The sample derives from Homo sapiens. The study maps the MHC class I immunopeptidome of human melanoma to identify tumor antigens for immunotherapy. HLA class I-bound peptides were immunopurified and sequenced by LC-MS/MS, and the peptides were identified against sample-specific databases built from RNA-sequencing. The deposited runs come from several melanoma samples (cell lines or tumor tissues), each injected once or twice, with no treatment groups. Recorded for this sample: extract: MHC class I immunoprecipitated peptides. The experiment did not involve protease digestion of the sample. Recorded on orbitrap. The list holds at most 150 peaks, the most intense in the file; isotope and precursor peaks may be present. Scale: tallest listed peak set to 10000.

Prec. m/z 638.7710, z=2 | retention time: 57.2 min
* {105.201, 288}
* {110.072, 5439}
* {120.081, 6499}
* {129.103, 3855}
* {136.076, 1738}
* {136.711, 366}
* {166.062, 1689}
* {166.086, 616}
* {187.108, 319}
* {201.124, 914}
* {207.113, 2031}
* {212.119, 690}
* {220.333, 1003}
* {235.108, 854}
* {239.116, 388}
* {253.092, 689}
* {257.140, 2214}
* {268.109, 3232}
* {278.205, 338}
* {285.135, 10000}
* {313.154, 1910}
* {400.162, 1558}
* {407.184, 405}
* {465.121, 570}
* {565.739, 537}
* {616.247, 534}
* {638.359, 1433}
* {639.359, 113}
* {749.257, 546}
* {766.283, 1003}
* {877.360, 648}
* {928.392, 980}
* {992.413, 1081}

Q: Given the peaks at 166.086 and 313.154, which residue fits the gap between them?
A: The separation is 147.068, consistent with phenylalanine (F) at residue mass 147.068.

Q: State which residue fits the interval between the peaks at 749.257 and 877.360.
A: The gap amounts to 128.103; the matching residue is lysine (K) at residue mass 128.095.

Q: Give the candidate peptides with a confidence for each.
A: FHDDSM[Oxidation]KSFF (99%)

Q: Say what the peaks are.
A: imm H = 110.07, imm F = 120.08, y1 = 166.09, internal-SF-CO = 207.11, internal-SF = 235.11, internal-HD = 253.09, a2 = 257.14, b2 = 285.14, y2 = 313.15, b3 = 400.16, b6 = 749.26, b7 = 877.36, y8 = 992.41

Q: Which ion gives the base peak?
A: m/z 285.135 is assigned as b2, that is, the first 2 residues (FH), charge 1+.